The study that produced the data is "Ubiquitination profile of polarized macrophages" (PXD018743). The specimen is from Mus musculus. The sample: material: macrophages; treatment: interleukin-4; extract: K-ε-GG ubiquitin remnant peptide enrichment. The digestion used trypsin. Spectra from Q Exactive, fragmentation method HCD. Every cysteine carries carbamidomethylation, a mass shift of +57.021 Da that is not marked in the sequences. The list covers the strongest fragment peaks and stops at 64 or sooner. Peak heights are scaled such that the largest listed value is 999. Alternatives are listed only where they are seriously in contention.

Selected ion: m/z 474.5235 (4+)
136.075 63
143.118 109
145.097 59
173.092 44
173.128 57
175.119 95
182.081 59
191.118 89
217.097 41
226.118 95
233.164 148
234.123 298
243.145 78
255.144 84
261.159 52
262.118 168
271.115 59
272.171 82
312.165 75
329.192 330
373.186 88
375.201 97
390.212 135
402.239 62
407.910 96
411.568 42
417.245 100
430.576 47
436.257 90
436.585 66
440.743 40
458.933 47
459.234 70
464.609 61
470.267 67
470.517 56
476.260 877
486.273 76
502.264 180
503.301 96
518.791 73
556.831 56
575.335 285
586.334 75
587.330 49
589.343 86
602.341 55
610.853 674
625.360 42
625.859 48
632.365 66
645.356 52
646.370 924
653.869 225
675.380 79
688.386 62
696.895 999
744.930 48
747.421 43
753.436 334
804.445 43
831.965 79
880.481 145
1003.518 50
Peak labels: 175.119 y1+; 272.171 y2+; 329.192 y3+; 476.260 y4+; 589.343 y5+; 646.370 y6+; 880.481 y8+; 440.743 y8++; 518.791 y9++; 575.335 y10++; 610.853 y11++; 696.895 y13++; 753.436 y14++; 243.145 b2+; 390.212 b3+; 503.301 b4+; 675.380 b6+; 556.831 b10++; 625.360 b11++; 417.245 b11+++; 653.869 b12++; 255.144 y2-NH3+; 312.165 y3-NH3+; 459.234 y4-NH3+; 602.341 y11-NH3++; 688.386 y13-NH3++; 744.930 y14-NH3++; 226.118 b2-NH3+; 373.186 b3-NH3+; 486.273 b4-NH3+; 586.334 b5-H2O+; 645.356 b12-NH3++; 470.267 prec-NH3++++; 632.365 prec+++; 145.097 TA-CO internal; 173.092 TA internal; 233.164 FL-CO internal; 234.123 NF-CO internal; 261.159 FL internal; 262.118 NF internal; 375.201 NFL internal; 470.517 prec-NH3++++ isotope; 625.859 b11++ isotope
Leading candidate: KNFLTAAIRPHGIFGPR
Confidence in the match: near certain
Elemental formula: C88H139N27O20
Calculated mass: 1894.0690 Da
Mass error: -2.1 ppm
Explained intensity: 84%
Bonds covered: 14 of 16
Protein match: Sterol-4-alpha-carboxylate 3-dehydrogenase, decarboxylating (Nsdhl, Q9R1J0)
Residues: 180-196
Precursor neutral mass: 1894.065 Da
Stretches of unproven order: K1-N2, T5-A6